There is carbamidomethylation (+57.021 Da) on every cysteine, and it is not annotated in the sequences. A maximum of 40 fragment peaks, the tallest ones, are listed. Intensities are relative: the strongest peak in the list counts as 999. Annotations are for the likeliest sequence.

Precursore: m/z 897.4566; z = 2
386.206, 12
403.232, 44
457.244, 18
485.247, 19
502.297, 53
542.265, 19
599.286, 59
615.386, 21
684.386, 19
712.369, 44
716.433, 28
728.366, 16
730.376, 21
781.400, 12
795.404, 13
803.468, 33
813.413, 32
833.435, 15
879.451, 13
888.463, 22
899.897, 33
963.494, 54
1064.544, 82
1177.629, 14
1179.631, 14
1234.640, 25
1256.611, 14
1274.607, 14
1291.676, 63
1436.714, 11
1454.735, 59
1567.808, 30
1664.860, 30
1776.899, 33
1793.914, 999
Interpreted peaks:
403.232 y3 +QQK
502.297 y4 +V
615.386 y5 +L
716.433 y6 +T
803.468 y7 +S
963.494 y8 +C
1064.544 y9 +T
1177.629 y10 +L
1234.640 y11 +G
1291.676 y12 +G
1454.735 y13 +Y
1567.808 y14 +L
1664.860 y15 +P
730.376 b7
386.206 y3-NH3
1436.714 y13-H2O
485.247 b4-H2O
542.265 b5-H2O
599.286 b6-H2O
712.369 b7-H2O
813.413 b8-H2O
1274.607 b12-H2O
888.463 parent-H2O²⁺
1793.914 parent
Possible identities:
#1 EPLYGGLTCSTLVQQK (almost certain, 99%)
Modified residues: only the fixed ones | Calculated monoisotopic mass: 1792.9029 Da | Mass error: -2.4 ppm | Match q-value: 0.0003 | Measured neutral mass: 1792.899 Da

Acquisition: The sample originates from Phytophthora nicotianae. Recorded for this sample: material: zoospore cell body membrane fraction; time: zoospore stage; medium: V8 liquid medium, then 2% water agar for 7 days, zoospores released in water; extract: membrane-enriched (Mem-PER), SDS-PAGE gel band in-gel tryptic digest. Proteins were cut into peptides with trypsin. What were the spectra measured on? timsTOF Pro.